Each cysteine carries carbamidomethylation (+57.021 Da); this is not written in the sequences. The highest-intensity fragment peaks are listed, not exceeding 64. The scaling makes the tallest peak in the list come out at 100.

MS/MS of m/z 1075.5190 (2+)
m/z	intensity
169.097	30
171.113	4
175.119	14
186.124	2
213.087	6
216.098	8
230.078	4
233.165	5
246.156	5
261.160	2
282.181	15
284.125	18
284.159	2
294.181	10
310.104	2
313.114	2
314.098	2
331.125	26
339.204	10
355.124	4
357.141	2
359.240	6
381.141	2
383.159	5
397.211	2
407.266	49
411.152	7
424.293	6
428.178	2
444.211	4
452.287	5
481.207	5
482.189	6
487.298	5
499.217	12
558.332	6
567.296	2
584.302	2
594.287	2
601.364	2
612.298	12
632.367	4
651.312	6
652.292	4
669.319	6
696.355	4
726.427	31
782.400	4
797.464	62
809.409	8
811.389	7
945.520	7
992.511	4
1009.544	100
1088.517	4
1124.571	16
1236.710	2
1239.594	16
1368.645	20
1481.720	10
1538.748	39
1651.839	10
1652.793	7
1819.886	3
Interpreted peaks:
169.10,PA internal
171.11,LG internal
175.12,y1
213.09,DP internal
216.10,b2
230.08,ND internal
246.16,y2
282.18,PAL internal
284.13,DPA internal
313.11,b3-H2O
314.10,b3-NH3
331.13,b3
339.20,PALG internal
359.24,y3
397.21,DPAL internal
411.15,b4-NH3
428.18,b4
452.29,PALGL internal
481.21,b5-H2O
482.19,b5-NH3
487.30,y4
499.22,b5
558.33,y5
584.30,a6
594.29,b6-H2O
612.30,b6
651.31,b7-H2O
652.29,b7-NH3
669.32,b7
726.43,y7
782.40,b8
797.46,y8
992.51,y10-NH3
1009.54,y10
1124.57,y11
1239.59,y12
1368.65,y13
1481.72,y14
1538.75,y15
1651.84,y16
Proposed peptide: TNDPALGLEDDPDAPAAQLAR (99%)
Mods: none | Chemical formula: C90H144N26O35 | Bonds covered: 17 of 20 | Stretches of unproven order: T1-N2, P12-D13, P15-A16

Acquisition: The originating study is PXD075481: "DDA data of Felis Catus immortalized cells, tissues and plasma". The sample was taken from Felis catus. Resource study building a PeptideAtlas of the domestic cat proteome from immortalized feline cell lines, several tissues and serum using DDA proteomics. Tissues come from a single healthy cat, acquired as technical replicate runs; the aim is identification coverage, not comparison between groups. Protease used: trypsin. Which instrument and fragmentation? Q Exactive HF and HCD.